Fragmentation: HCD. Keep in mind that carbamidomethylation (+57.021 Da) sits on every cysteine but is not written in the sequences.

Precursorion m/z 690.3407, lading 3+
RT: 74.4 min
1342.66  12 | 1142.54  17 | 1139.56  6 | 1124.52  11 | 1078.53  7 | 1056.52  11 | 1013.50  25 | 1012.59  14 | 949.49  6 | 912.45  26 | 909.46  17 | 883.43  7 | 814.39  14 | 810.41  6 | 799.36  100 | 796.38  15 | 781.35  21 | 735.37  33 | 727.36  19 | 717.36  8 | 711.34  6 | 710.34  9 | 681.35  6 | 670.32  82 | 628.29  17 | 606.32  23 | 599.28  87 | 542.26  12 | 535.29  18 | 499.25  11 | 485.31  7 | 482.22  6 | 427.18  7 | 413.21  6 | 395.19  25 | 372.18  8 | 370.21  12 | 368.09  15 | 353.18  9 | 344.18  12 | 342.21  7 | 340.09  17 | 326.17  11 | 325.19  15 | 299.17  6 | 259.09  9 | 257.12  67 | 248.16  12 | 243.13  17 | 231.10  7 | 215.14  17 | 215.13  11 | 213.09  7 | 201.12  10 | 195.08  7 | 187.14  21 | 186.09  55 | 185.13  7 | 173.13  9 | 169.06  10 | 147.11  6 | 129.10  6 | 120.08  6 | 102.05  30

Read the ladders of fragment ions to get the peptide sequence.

The precursor at m/z 690.3407, charge 3+, has a neutral mass of 2068.000 Da.

y ions in order from the C-terminus, measured from water plus a proton (19.018):
y1 147.11: +128.09 = K
y2 248.16: +101.05 = T
y3 395.19: +147.03 = M(+15.99)
y4 542.26: +147.07 = F
y5 599.28: +57.02 = G
y6 670.32: +71.04 = A
y7 799.36: +129.04 = E
y8 912.45: +113.09 = L/I
y9 1013.50: +101.05 = T
y10 1142.54: +129.04 = E
y12 1342.66: +200.12 = a gap consistent with L/I + S, or T + V
MH+ exceeds the last y ion by 726.35, corresponding to an unresolved gap

b series, N-terminal end first, starting from the mass of a proton (1.007):
b2 186.09: +185.08 = a gap consistent with A + N, or G + Q
b3 257.12: +71.03 = A
b4 370.21: +113.09 = L/I
b5 499.25: +129.04 = E
b6 628.29: +129.04 = E
b7 727.36: +99.07 = V
b8 814.39: +87.03 = S
b10 1056.52: +242.13 = a gap consistent with E + L/I, or K + N

b 814.39 plus y 1142.54 differs from the neutral mass plus two protons by 113.08 = L/I

Combined: {185.08}ALEEVSLETLEAGFM[Oxidation]TK. These steps give only the mass of each gap. Any L could be I.

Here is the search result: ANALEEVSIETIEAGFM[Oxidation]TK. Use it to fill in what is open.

185.08 Da is AN, whose residues add up to 185.080.
Whole peptide: calculated 2068.003 Da, measured 2068.000.

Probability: 99%
Labelled peaks:
  799.36 y_7
  599.28 y_5
  670.32 y_6
  257.12 b_3
  186.09 b_2
  735.37 y_7-CH4SO
  102.05 E immonium
  912.45 y_8
  1013.50 y_9
  395.19 y_3
  606.32 y_6-CH4SO
  187.14 TI-CO internal
  781.35 y_7-H2O
  727.36 b_7
  535.29 y_5-CH4SO
  628.29 b_6
  243.13 LE internal
  909.46 b_9-H2O
  215.14 TI internal
  1142.54 y_10
  796.38 b_8-H2O
  814.39 b_8
  248.16 y_2
  344.18 IET internal
  1342.66 y_12
  542.26 y_4
  370.21 b_4
  1124.52 y_10-H2O
  499.25 b_5
  326.17 IET-H2O internal
  1056.52 b_10
  169.06 b_2-NH3
  201.12 SI internal
  173.13 SI-CO internal
  259.09 EE internal
  353.18 b_4-NH3
  372.18 LEE internal
  1078.53 y_10-CH4SO
  342.21 a_4
  213.09 ET-H2O internal
  185.13 AL internal
  231.10 ET internal
  129.10 y_1-H2O
  147.11 y_1
  482.22 b_5-NH3
  120.08 F immonium
  299.17 NAL internal
  1139.56 b_11-H2O
  949.49 y_9-CH4SO